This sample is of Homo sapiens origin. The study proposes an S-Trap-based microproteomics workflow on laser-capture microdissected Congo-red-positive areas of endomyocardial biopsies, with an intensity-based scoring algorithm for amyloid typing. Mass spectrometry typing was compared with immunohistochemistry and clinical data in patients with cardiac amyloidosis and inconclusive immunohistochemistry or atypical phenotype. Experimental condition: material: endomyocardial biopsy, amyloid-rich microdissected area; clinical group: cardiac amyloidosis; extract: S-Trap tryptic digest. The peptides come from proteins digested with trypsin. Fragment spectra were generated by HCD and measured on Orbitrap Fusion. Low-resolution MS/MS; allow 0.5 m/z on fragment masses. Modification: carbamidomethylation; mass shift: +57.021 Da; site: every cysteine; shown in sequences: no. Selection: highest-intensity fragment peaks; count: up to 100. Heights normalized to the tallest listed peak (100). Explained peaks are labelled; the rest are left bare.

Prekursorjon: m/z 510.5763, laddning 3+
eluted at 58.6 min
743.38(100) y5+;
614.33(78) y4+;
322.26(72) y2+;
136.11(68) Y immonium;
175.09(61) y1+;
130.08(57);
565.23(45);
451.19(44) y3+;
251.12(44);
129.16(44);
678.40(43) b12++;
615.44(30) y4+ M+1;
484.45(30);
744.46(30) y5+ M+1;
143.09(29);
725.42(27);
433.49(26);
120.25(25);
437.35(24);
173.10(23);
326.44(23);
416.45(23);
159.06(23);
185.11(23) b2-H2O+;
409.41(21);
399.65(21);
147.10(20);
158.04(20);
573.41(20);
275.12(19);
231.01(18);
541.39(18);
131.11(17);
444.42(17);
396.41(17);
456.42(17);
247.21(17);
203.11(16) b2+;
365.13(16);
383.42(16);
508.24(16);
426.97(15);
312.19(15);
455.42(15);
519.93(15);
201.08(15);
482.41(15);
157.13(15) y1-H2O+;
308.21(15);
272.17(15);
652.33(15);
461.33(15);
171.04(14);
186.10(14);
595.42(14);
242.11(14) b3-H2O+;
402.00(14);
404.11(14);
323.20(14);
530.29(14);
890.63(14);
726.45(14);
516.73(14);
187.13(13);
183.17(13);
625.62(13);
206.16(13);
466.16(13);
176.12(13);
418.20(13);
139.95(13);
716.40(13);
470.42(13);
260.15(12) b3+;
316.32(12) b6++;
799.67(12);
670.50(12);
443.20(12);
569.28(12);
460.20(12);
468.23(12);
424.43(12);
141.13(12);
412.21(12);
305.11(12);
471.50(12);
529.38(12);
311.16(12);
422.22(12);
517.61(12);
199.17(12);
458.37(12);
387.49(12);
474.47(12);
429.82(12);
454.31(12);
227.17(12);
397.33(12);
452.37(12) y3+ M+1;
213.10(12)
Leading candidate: TTGLEEGVEYEFR
ID confidence: confident, 99%
Cleavages seen: 8 of 12; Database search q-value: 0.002; Protein: Titin (TTN, Q8WZ42); Organism: Homo sapiens; Measured neutral mass: 1528.707 Da; Order taken from the database: L4-E6, G7-V8